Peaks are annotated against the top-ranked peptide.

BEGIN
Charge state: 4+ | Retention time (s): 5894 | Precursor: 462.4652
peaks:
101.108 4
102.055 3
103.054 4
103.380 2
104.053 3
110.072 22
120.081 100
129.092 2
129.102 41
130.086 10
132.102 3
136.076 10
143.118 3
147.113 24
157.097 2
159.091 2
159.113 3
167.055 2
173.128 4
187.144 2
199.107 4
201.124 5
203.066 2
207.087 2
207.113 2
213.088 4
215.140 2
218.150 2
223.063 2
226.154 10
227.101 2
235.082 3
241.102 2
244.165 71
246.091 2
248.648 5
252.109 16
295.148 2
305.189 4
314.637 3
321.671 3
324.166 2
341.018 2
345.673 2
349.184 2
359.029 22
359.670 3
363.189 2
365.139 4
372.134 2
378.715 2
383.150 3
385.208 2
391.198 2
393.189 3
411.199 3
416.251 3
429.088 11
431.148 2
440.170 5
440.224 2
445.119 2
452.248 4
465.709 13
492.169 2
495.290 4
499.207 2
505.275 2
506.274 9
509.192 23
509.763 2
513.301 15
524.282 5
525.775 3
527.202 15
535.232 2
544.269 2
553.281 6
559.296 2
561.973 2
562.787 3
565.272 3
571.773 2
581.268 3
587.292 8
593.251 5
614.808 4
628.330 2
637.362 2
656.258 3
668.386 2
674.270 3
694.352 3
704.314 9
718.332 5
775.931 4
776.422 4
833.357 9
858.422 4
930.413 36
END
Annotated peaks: y1 (147.113), y2 (244.165), b2 (252.109), b3 (383.150), b4 (440.170), b5 (527.202), b6 (674.270), b14 3+ (535.232), y1-H2O (129.102), y1-NH3 (130.086), y2-H2O (226.154), b2-NH3 (235.082), b3-H2O (365.139), b5-H2O (509.192), b6-H2O (656.258), a5 (499.207), internal PE-CO (199.107), internal PD (213.088), internal PE (227.101), internal NM (246.091), internal PEGR (440.224), internal PEGRF (587.292), internal PEGRFM (718.332), Imm-K (101.108), Imm-E (102.055), Imm-M (104.053), Imm-H (110.072), Imm-F (120.081)
Proposed sequence: HNMGSFPEGRFMPDPK - 99%
Modifications: none
Molecular formula: C81H119N23O23S2
Theoretical neutral mass: 1845.8291 Da
Precursor mass error: +1.4 ppm
Explained intensity: 56%
Bond coverage: 7 of 15
Neutral mass: 1845.832 Da
Order not shown by the fragments: H1-N2, P7-D14

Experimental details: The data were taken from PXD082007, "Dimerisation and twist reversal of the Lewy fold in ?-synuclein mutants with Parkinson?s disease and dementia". The origin of the sample is Homo sapiens. Sample details: material: brain; extract: sarkosyl-insoluble fraction; clinical group: Parkinson's disease; method: label-free LC-MS/MS, Q Exactive Plus. The sample was digested using trypsin. Precursors were fragmented using HCD.